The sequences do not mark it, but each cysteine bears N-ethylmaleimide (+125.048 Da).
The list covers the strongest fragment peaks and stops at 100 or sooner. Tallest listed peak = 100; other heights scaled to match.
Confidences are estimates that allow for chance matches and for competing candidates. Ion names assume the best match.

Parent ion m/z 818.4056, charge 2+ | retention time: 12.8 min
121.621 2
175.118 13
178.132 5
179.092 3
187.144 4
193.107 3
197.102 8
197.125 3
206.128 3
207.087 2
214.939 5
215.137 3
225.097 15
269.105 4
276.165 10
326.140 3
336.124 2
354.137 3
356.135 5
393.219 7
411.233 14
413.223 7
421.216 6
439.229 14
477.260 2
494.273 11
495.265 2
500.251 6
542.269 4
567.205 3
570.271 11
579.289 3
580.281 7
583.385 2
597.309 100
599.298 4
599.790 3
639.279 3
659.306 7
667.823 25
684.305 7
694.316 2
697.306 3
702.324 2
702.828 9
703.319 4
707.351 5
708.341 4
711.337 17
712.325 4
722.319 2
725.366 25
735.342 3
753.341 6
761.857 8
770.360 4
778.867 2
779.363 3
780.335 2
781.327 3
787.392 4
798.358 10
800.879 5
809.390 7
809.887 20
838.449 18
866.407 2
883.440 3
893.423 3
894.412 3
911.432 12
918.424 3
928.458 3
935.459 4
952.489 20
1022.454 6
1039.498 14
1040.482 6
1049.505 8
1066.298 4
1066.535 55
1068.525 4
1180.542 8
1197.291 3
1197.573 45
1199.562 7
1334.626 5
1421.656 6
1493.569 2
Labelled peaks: 175.118 is y1; 276.165 is y2; 413.223 is y3; 500.251 is y4; 597.309 is y5; 725.366 is y6; 838.449 is y7; 952.489 is y8; 1066.535 is y9; 1197.573 is y10; 599.298 is y10 2+; 1334.626 is y11; 667.823 is y11 2+; 1421.656 is y12; 711.337 is y12 2+; 761.857 is y13 2+; 215.137 is b2; 439.229 is b4; 570.271 is b5; 684.305 is b6; 798.358 is b7; 911.432 is b8; 1039.498 is b9; 579.289 is y5-H2O; 580.281 is y5-NH3; 707.351 is y6-H2O; 708.341 is y6-NH3; 935.459 is y8-NH3; 1049.505 is y9-NH3; 1180.542 is y10-NH3; 659.306 is y11-NH3 2+; 702.324 is y12-H2O 2+; 702.828 is y12-NH3 2+; 753.341 is y13-NH3 2+; 197.125 is b2-H2O; 421.216 is b4-H2O; 780.335 is b7-H2O; 781.327 is b7-NH3; 893.423 is b8-H2O; 894.412 is b8-NH3; 1022.454 is b9-NH3; 187.144 is a2; 411.233 is a4; 542.269 is a5; 770.360 is a7; 883.440 is a8; 809.390 is precursor-H2O 2+; 809.887 is precursor-NH3 2+; 197.102 is int(SH-CO); 207.087 is int(SH-H2O); 225.097 is int(SH); 269.105 is int(HM); 356.135 is int(SHM)
Top hit: LTSHMNNLQPSHTR
Probability: 0.99
Alternatives: nothing close
Monoisotopic mass: 1634.7947 Da
Mass error: +1.2 ppm
Neutral mass: 1634.797 Da
Order not shown by the fragments: none

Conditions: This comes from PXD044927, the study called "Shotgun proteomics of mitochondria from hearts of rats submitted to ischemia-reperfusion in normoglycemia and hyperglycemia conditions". Derived from Rattus norvegicus. Experimental condition: material: cardiac mitochondria; treatment: ex vivo ischemia-reperfusion; medium: hyperglycemic Krebs-Henseleit buffer. Enzyme: trypsin. The mass spectrometer was Q Exactive HF.